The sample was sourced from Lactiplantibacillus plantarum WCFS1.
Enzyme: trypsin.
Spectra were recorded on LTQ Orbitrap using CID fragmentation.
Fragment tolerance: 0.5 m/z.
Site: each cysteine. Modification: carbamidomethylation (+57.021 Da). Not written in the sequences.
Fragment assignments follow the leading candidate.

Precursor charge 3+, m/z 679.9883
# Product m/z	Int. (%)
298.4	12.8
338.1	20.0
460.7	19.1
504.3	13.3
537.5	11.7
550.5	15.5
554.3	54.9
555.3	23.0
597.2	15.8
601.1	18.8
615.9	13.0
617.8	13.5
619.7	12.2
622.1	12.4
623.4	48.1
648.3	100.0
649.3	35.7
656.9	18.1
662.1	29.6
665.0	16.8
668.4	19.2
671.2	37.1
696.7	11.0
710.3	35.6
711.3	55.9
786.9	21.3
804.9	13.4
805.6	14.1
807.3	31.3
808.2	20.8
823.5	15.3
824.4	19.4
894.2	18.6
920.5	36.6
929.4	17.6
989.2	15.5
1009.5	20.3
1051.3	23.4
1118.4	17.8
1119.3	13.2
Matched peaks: 710.3 y6; 807.3 y7; 920.5 y8; 460.7 y8^2+; 1118.4 b10; 665.0 b12^2+; 808.2 y7 isotope; 1119.3 b10 isotope
Best hit: QTANWTESAELPTM(ox)DISK
Estimated confidence: 0.90
Other possibilities: n/a
Modifications: oxidation on M14; Precursor error: +3.4 ppm; Explained intensity: 20%; Species: Lactiplantibacillus plantarum; Measured neutral mass: 2036.943 Da; Stretches of unproven order: Q1-E10, T13-K18